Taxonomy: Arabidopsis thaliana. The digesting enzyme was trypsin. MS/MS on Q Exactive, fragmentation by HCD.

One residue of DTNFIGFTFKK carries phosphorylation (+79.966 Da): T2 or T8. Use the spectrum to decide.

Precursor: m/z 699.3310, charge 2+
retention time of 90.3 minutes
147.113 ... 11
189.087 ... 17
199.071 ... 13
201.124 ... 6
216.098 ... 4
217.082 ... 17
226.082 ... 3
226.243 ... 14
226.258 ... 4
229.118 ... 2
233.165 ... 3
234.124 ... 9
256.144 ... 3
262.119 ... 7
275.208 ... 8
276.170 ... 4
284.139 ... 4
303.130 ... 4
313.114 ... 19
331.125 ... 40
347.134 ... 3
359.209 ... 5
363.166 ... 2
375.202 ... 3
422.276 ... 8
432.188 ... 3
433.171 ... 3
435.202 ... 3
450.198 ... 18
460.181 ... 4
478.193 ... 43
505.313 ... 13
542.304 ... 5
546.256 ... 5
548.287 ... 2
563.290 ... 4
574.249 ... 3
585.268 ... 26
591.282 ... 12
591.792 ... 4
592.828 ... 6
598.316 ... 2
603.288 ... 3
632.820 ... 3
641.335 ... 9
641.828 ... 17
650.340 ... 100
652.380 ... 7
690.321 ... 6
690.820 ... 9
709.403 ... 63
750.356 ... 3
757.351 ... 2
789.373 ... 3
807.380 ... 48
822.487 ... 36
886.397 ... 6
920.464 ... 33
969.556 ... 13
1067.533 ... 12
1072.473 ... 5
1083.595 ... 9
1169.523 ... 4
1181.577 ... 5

It sits on T8: DTNFIGFT[Phospho]FKK. The ions b3 at 331.125, b4 at 478.193 and y6 at 807.380 fit T8 and not T2.

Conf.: 99%
Interpreted peaks:
- y1, 147.11
- y2, 275.21
- y3, 422.28
- y4, 603.29
- y5, 750.36
- y6, 807.38
- y7, 920.46
- y8, 1067.53
- y9, 1181.58
- b2, 217.08
- b3, 331.13
- b4, 478.19
- b5, 591.28
- y4-H3PO4, 505.31
- y5-H3PO4, 652.38
- y6-H3PO4, 709.40
- y6-H2O, 789.37
- y7-H3PO4, 822.49
- y8-H3PO4, 969.56
- y9-H3PO4, 1083.60
- y9-H3PO4++, 542.30
- y10-H3PO4++, 592.83
- b2-H2O, 199.07
- b3-H2O, 313.11
- b4-H2O, 460.18
- b5-NH3, 574.25
- a2, 189.09
- a3, 303.13
- a4, 450.20
- prec-H3PO4++, 650.34
- prec-H2O++, 690.32
- prec-NH3++, 690.82
- int TN, 216.10
- int NF-CO, 234.12
- int NF, 262.12
- int FK, 276.17
- int TNF, 363.17
- int NFI, 375.20